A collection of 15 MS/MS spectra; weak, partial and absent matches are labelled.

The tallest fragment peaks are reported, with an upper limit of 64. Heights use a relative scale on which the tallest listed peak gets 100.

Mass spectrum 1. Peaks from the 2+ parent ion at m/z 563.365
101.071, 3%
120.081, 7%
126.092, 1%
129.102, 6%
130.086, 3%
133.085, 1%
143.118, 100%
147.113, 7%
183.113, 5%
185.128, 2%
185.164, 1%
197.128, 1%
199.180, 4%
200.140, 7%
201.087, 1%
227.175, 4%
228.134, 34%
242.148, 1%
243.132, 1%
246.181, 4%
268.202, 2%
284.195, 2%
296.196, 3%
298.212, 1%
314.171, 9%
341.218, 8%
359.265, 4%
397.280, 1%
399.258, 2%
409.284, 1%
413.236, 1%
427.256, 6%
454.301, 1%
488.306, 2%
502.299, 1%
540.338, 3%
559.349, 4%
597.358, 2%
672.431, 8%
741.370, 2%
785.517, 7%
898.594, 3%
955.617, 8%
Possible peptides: {"(+57.02)-LGLILAEIVK": "85%"}
Matched intensity: 87%
Bonds covered: 9 of 9
Taxon: Cupriavidus necator
Fragment matches:
  147.113 y1
  246.181 y2
  359.265 y3
  488.306 y4
  559.349 y5
  672.431 y6
  785.517 y7
  898.594 y8
  955.617 y9
  228.134 b2
  341.218 b3
  454.301 b4
  129.102 y1-H2O
  130.086 y1-NH3
  143.118 a1
  200.140 a2
  185.128 int LA
  199.180 int LI-CO
  201.087 int AE
  227.175 int LI
  243.132 int EI
  284.195 int GLI
  298.212 int ILA
  314.171 int LAE
  397.280 int GLIL
  413.236 int AEIV
  427.256 int ILAE

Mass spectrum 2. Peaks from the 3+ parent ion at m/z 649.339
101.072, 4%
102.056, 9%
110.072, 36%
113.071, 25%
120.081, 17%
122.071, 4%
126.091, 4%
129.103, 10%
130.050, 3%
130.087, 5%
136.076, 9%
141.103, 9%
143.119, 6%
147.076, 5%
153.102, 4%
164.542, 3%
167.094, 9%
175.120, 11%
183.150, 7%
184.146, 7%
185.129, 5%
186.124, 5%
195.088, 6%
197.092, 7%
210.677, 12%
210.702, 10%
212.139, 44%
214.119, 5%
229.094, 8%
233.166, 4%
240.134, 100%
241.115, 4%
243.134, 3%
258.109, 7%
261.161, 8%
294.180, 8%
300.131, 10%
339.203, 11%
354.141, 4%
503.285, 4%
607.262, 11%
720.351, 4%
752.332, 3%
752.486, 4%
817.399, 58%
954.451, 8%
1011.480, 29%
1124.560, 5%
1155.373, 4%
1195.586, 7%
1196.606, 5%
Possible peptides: {"(+26.02)-VNVNGGAIAIGHPIGASGC(+57.02)R": "85%"}
Matched intensity: 62%
Bonds covered: 10 of 19
Taxon: Cupriavidus necator
Fragment matches:
  175.120 y1
  607.262 y6
  720.351 y7
  817.399 y8
  954.451 y9
  1011.480 y10
  1124.560 y11
  126.091 b1
  240.134 b2
  339.203 b3
  212.139 a2
  167.094 int GH-CO
  185.129 int AI
  186.124 int NV-CO
  195.088 int GH
  214.119 int NV
  229.094 int NGG
  300.131 int NGGA
  110.072 imm(H)

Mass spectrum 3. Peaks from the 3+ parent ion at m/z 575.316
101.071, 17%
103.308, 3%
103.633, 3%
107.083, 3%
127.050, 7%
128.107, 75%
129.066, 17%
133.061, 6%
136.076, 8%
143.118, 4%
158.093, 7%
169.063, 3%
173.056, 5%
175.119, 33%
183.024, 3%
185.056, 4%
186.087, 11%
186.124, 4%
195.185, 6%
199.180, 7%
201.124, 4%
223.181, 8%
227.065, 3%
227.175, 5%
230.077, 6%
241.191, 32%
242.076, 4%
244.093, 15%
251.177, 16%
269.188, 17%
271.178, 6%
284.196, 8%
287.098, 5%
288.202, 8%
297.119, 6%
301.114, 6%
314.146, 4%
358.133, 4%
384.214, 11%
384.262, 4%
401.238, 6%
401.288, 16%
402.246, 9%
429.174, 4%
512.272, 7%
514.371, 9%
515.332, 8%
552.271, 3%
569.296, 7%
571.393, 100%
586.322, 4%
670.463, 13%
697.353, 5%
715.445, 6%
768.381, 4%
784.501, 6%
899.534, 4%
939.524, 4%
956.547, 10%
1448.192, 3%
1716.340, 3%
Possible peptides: {"(+42.01)-LLDQGQAGDNVGLLLR": "80%"}
Fragment matches:
  175.119 y1
  288.202 y2
  401.288 y3
  514.371 y4
  571.393 y5
  670.463 y6
  784.501 y7
  899.534 y8
  956.547 y9
  269.188 b2
  384.214 b3
  512.272 b4
  569.296 b5
  697.353 b6
  768.381 b7
  158.093 y1-NH3
  271.178 y2-NH3
  384.262 y3-NH3
  939.524 y9-NH3
  251.177 b2-H2O
  552.271 b5-NH3
  128.107 a1
  241.191 a2
  129.066 int AG
  173.056 int GD
  186.087 int QG
  199.180 int LL-CO
  227.175 int LL
  230.077 int DN
  244.093 int DQ
  284.196 int GLL
  287.098 int GDN
  301.114 int DQG
  314.146 int QGQ
  358.133 int AGDN
  429.174 int DQGQ
  101.071 imm(Q)

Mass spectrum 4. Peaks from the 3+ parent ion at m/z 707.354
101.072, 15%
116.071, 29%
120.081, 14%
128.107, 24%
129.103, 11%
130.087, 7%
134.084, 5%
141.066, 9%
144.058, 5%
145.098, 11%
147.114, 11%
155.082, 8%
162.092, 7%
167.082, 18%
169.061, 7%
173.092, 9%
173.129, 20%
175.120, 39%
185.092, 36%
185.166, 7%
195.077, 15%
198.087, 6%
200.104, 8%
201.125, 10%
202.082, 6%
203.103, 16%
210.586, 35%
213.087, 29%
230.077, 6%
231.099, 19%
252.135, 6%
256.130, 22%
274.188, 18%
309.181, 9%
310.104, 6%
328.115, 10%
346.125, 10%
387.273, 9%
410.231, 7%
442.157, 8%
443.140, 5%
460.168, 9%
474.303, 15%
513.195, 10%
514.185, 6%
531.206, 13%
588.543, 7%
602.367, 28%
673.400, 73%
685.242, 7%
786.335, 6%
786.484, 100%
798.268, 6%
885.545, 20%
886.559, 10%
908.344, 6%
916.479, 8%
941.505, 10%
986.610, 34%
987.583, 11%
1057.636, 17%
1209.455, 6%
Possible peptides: {"(+42.01)-TSDNAGDGTTTATVLAQSIVR": "85%"}
Matched intensity: 65%
Bonds covered: 14 of 20
Taxon: Cupriavidus necator
Fragment matches:
  175.120 y1
  274.188 y2
  387.273 y3
  474.303 y4
  602.367 y5
  673.400 y6
  786.484 y7
  885.545 y8
  986.610 y9
  1057.636 y10
  231.099 b2
  346.125 b3
  460.168 b4
  531.206 b5
  213.087 b2-H2O
  328.115 b3-H2O
  442.157 b4-H2O
  443.140 b4-NH3
  513.195 b5-H2O
  514.185 b5-NH3
  685.242 b7-H2O
  116.071 a1
  203.103 a2
  145.098 int TA-CO
  155.082 int TA-H2O
  173.092 int TA
  173.129 int TV-CO
  200.104 int AQ
  201.125 int TV
  202.082 int DN-CO
  230.077 int DN
  101.072 imm(Q)

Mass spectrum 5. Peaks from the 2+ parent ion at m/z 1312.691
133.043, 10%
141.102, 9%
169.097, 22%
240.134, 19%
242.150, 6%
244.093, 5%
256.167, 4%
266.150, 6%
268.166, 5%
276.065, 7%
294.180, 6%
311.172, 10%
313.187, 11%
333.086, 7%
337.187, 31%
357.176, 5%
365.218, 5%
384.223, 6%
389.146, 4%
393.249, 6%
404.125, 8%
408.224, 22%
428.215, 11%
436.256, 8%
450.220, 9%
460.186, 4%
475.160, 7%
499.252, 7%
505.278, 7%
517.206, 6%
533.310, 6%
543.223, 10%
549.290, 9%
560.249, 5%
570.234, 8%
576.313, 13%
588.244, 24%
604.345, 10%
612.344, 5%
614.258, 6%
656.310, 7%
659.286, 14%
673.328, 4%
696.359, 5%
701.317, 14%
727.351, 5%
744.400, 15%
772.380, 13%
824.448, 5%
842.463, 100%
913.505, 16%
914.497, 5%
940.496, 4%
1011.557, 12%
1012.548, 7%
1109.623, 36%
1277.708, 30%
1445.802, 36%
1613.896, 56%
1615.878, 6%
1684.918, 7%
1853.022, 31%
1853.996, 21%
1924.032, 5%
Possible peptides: {"ALC(+57.02)DGALAPAAPAPAPAPVAPPVVSSEK": "99%"}
Matched intensity: 79%
Bonds covered: 15 of 27
Taxon: Cupriavidus necator
Fragment matches:
  450.220 y4
  549.290 y5
  842.463 y8
  913.505 y9
  1012.548 y10
  1109.623 y11
  1277.708 y13
  1445.802 y15
  1613.896 y17
  1684.918 y18
  1853.022 y20
  1924.032 y21
  460.186 b4
  517.206 b5
  588.244 b6
  701.317 b7
  772.380 b8
  824.448 y8-H2O
  570.234 b6-H2O
  560.249 a6
  141.102 int AP-CO
  169.097 int AP
  240.134 int APA
  242.150 int GAL
  244.093 int DGA
  256.167 int ALA
  266.150 int PAP
  268.166 int APV
  276.065 int C(+57.02)D
  294.180 int PPV
  311.172 int APAA
  313.187 int GALA
  333.086 int C(+57.02)DG
  337.187 int PAAP
  357.176 int DGAL
  365.218 int PAPV
  389.146 int LC(+57.02)D
  393.249 int PPVV
  404.125 int C(+57.02)DGA
  408.224 int PAAPA
  436.256 int PAPVA
  505.278 int PAAPAP
  533.310 int PAPAPV
  133.043 imm(C(cam))

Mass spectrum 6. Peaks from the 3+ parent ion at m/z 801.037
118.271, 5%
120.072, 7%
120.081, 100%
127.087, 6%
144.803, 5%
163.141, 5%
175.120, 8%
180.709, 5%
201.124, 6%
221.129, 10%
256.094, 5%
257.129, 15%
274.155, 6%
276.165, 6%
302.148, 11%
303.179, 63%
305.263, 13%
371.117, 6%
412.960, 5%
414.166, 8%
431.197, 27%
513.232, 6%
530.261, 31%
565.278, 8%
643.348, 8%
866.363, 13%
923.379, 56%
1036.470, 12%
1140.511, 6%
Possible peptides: {"(+26.02)-QFEVLSTNGDTFLGGEDFDQR": "85%"}
Matched intensity: 80%
Bonds covered: 10 of 20
Taxon: Cupriavidus necator
Fragment matches:
  175.120 y1
  303.179 y2
  565.278 y4
  866.363 y7
  923.379 y8
  1036.470 y9
  302.148 b2
  431.197 b3
  530.261 b4
  643.348 b5
  414.166 b3-NH3
  513.232 b4-NH3
  127.087 a1
  274.155 a2
  201.124 int LS
  120.081 imm(F)

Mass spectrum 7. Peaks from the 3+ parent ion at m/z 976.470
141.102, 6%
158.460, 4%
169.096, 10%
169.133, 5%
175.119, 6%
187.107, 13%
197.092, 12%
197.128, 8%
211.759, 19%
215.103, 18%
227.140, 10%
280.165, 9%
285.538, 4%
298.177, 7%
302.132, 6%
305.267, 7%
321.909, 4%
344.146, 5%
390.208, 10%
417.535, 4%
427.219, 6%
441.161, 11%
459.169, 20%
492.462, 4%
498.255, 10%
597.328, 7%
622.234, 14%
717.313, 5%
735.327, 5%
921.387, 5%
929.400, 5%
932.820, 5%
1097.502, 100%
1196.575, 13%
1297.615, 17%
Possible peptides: {"(+42.01)-TAEDYLGEPVTEAVITVPAYFNDSQR": "40%"}
Fragment matches:
  175.119 y1
  390.208 y3
  929.400 y7
  1097.502 y9
  1196.575 y10
  1297.615 y11
  215.103 b2
  344.146 b3
  459.169 b4
  622.234 b5
  735.327 b6
  921.387 b8
  197.092 b2-H2O
  441.161 b4-H2O
  717.313 b6-H2O
  187.107 a2
  141.102 int PA-CO
  169.096 int PA
  169.133 int PV-CO
  197.128 int PV
  280.165 int PVT-H2O
  298.177 int PVT
  302.132 int TEA
  427.219 int EPVT
  498.255 int PVTEA
  597.328 int PVTEAV

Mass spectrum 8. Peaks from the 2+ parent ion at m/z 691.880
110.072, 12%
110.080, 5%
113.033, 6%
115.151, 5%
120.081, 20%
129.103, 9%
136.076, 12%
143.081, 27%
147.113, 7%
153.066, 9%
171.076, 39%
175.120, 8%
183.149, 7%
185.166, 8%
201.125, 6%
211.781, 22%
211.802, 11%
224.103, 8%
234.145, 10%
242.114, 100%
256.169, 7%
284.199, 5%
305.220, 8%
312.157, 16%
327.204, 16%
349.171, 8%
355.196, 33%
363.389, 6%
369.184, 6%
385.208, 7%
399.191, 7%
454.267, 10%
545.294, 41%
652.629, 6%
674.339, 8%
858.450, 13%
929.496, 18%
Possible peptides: {"(+42.01)-GAALVAALEPVDSK": "85%"}
Matched intensity: 72%
Bonds covered: 10 of 13
Taxon: Cupriavidus necator
Fragment matches:
  147.113 y1
  234.145 y2
  349.171 y3
  545.294 y5
  674.339 y6
  858.450 y8
  929.496 y9
  171.076 b2
  242.114 b3
  355.196 b4
  454.267 b5
  129.103 y1-H2O
  385.208 y7-H2O(2+)
  153.066 b2-H2O
  224.103 b3-H2O
  143.081 a2
  327.204 a4
  284.199 int ALV
  312.157 int PVD
  399.191 int PVDS

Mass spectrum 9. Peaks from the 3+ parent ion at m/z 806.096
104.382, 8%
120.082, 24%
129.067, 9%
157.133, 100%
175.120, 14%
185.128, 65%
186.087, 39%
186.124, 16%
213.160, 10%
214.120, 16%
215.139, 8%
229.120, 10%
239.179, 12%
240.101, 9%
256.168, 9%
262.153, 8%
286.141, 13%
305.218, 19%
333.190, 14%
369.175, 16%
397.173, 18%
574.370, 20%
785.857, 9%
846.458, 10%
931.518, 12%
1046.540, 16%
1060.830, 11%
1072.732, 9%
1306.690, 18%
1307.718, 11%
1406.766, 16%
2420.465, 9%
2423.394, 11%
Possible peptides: {"AIANVEQN(+0.98)GIVFLDEIDKIASR": "70%", "AIAN(+0.98)VEQNGIVFLDEIDKIASR": "15%"}
Taxon: Cupriavidus necator
Fragment matches (top candidate):
  175.120 y1
  262.153 y2
  333.190 y3
  574.370 y5
  931.518 y8
  1046.540 y9
  1306.690 y11
  185.128 b2
  256.168 b3
  157.133 a2
  186.087 int AN
  186.124 int NV-CO
  213.160 int IV
  214.120 int NV
  229.120 int VE
  286.141 int N(+0.98)GI
  120.082 imm(F)

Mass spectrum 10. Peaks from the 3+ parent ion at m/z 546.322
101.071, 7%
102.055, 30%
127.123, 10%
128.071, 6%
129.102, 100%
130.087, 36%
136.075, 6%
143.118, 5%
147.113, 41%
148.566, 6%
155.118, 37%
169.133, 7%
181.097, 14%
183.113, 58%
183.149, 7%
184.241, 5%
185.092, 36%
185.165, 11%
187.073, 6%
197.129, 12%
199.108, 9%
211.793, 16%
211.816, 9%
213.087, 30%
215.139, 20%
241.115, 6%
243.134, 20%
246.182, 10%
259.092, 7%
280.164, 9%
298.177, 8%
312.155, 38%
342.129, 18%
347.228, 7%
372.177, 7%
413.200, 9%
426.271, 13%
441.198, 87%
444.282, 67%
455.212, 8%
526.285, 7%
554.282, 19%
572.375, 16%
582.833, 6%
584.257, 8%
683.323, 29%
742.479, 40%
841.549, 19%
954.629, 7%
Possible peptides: {"(+26.02)-VGEEIEIVGIKPTVK": "90%"}
Matched intensity: 78%
Bonds covered: 12 of 14
Taxon: Cupriavidus necator
Fragment matches:
  147.113 y1
  246.182 y2
  347.228 y3
  444.282 y4
  572.375 y5
  742.479 y7
  841.549 y8
  954.629 y9
  183.113 b2
  312.155 b3
  441.198 b4
  554.282 b5
  683.323 b6
  129.102 y1-H2O
  130.087 y1-NH3
  426.271 y4-H2O
  155.118 a2
  413.200 a4
  526.285 a5
  181.097 int PT-H2O
  187.073 int GE
  199.108 int PT
  215.139 int EI-CO
  243.134 int EI
  259.092 int EE
  280.164 int PTV-H2O
  298.177 int PTV
  372.177 int EEI
  102.055 imm(E)

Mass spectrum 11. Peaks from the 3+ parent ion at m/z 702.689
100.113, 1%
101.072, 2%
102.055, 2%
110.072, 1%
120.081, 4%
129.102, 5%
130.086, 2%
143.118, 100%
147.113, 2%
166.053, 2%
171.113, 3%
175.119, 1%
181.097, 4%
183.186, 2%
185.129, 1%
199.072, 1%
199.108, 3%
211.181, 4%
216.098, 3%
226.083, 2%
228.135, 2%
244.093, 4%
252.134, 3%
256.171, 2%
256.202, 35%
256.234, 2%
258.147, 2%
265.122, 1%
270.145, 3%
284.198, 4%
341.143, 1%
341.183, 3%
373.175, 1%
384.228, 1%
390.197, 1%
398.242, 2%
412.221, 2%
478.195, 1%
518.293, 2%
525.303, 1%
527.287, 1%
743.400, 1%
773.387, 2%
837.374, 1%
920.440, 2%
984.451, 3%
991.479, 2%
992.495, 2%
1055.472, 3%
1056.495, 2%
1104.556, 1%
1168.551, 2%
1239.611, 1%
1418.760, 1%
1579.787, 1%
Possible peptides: {"(+57.02)-IINEPTAAALAFGM(+15.99)DKNEK": "75%"}
Fragment matches:
  147.113 y1
  390.197 y3
  518.293 y4
  837.374 y7
  984.451 y8
  1239.611 y11
  1579.787 y15
  171.113 b1
  284.198 b2
  398.242 b3
  527.287 b4
  129.102 y1-H2O
  130.086 y1-NH3
  258.147 y2-H2O
  373.175 y3-NH3
  773.387 y7-CH4SO
  143.118 a1
  256.202 a2
  181.097 int PT-H2O
  185.129 int AL
  199.108 int PT
  216.098 int NE-CO
  226.083 int NE-H2O
  228.135 int IN
  244.093 int NE
  252.134 int PTA-H2O
  270.145 int PTA
  341.183 int PTAA
  412.221 int PTAAA
  525.303 int PTAAAL
  102.055 imm(E)
  120.081 imm(F)

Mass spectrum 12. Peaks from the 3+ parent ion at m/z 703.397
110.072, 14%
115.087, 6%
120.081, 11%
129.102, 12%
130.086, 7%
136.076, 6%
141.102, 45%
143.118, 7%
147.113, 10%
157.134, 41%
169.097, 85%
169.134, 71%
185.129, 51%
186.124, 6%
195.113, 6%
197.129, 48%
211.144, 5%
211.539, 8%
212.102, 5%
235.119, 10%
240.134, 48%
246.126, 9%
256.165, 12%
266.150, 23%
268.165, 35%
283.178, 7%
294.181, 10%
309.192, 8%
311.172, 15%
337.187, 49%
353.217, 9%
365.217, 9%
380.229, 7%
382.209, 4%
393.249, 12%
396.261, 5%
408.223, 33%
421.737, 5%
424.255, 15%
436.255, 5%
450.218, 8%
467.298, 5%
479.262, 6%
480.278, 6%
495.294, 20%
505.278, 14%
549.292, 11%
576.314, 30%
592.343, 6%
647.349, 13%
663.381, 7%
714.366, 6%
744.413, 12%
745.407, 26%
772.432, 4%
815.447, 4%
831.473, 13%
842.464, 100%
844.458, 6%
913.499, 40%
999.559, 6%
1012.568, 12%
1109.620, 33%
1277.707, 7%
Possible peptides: {"ALAPAAPAPAPAPVAPPVVSSEK": "99%"}
Matched intensity: 62%
Bonds covered: 16 of 22
Taxon: Cupriavidus necator
Fragment matches:
  147.113 y1
  450.218 y4
  549.292 y5
  745.407 y7
  842.464 y8
  421.737 y8(2+)
  913.499 y9
  1012.568 y10
  1109.620 y11
  1277.707 y13
  185.129 b2
  256.165 b3
  353.217 b4
  424.255 b5
  495.294 b6
  592.343 b7
  663.381 b8
  831.473 b10
  999.559 b12
  129.102 y1-H2O
  130.086 y1-NH3
  157.134 a2
  396.261 a5
  467.298 a6
  240.134 int APA
  266.150 int PAP
  268.165 int APV
  294.181 int PPV
  311.172 int APAA
  337.187 int PAAP
  365.217 int PAPV
  393.249 int PPVV
  408.223 int PAAPA
  436.255 int PAPVA
  480.278 int PPVVS
  505.278 int PAAPAP

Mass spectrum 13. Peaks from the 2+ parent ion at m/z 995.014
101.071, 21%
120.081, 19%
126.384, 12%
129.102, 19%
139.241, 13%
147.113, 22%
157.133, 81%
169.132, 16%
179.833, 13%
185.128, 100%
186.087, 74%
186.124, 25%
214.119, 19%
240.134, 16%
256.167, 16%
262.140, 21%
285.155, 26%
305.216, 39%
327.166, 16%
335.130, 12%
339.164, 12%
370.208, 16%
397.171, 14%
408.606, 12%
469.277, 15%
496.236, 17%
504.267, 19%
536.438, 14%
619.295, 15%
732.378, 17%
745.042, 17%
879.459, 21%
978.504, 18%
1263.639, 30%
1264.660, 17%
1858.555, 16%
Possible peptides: {"AIANVEQN(+0.98)GIVFLDEIDK": "90%"}
Matched intensity: 65%
Bonds covered: 10 of 17
Taxon: Cupriavidus necator
Fragment matches:
  147.113 y1
  262.140 y2
  504.267 y4
  619.295 y5
  732.378 y6
  1263.639 y11
  185.128 b2
  256.167 b3
  370.208 b4
  469.277 b5
  129.102 y1-H2O
  157.133 a2
  186.087 int AN
  186.124 int NV-CO
  214.119 int NV
  285.155 int ANV
  101.071 imm(Q)
  120.081 imm(F)

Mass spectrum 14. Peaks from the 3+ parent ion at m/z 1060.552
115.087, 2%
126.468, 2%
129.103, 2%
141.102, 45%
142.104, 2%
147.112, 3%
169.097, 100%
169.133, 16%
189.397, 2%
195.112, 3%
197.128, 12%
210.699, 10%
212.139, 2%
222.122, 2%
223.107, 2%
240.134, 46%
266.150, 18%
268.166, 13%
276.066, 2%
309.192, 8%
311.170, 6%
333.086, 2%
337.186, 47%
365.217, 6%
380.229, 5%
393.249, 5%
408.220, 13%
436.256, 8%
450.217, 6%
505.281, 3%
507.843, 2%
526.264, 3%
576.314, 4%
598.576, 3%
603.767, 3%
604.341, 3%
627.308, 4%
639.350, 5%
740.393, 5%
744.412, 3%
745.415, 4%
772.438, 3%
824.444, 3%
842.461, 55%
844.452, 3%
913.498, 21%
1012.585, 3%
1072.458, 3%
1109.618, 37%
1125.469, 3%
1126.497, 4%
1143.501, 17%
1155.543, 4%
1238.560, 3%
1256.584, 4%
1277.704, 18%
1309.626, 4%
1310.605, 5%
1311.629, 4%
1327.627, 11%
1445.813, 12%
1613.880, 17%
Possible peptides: {"TPATANALC(+57.02)DGALAPAAPAPAPAPVAPPVVSSEK": "90%"}
Matched intensity: 62%
Bonds covered: 15 of 33
Taxon: Cupriavidus necator
Fragment matches:
  147.112 y1
  450.217 y4
  745.415 y7
  842.461 y8
  913.498 y9
  1109.618 y11
  1277.704 y13
  639.350 y13(2+)
  1445.813 y15
  1613.880 y17
  627.308 b7
  740.393 b8
  1072.458 b11
  1143.501 b12
  1256.584 b13
  1327.627 b14
  129.103 y1-H2O
  824.444 y8-H2O
  1126.497 b12-NH3
  1238.560 b13-H2O
  1309.626 b14-H2O
  1310.605 b14-NH3
  240.134 int APA
  266.150 int PAP
  268.166 int APV
  311.170 int APAA
  333.086 int C(+57.02)DG
  337.186 int PAAP
  365.217 int PAPV
  393.249 int PPVV
  408.220 int PAAPA
  436.256 int PAPVA
  526.264 int PATANA

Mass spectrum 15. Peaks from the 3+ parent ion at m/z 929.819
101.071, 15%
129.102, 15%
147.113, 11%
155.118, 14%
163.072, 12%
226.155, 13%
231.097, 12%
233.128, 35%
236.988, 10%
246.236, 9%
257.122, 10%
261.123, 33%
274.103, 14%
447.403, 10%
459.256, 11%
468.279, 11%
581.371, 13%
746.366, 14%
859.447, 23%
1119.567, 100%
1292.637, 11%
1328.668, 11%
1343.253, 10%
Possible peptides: {"(+26.02)-AKIELSSSQQTEINLPYITADASGPK": "35%"}
Fragment matches:
  147.113 y1
  459.256 y5
  746.366 y8
  859.447 y9
  1119.567 y11
  226.155 b2
  468.279 b4
  581.371 b5
  1328.668 b12
  129.102 y1-H2O
  231.097 int TE
  233.128 int PY-CO
  257.122 int QQ
  261.123 int PY
  274.103 int DAS
  101.071 imm(Q)

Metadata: The sample derives from Cupriavidus necator H16. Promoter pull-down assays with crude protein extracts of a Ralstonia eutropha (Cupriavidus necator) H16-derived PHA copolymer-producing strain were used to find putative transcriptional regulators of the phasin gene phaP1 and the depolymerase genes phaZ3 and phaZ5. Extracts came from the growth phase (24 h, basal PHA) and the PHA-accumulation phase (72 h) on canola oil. Biotinylated promoter DNA on streptavidin magnetic beads pulled down proteins from French-press lysates. Eluates were separated by SDS-PAGE, then in-gel reduced, alkylated and trypsin-digested, and desalted on C18 StageTips. Analysis used a 50 cm C18 nanoLC column on a Q Exactive HF, DDA top10 HCD. Protease for the digest: trypsin. Source instrument: Q Exactive HF. Where isotope peaks gave a fragment's charge, it was converted to its singly charged m/z.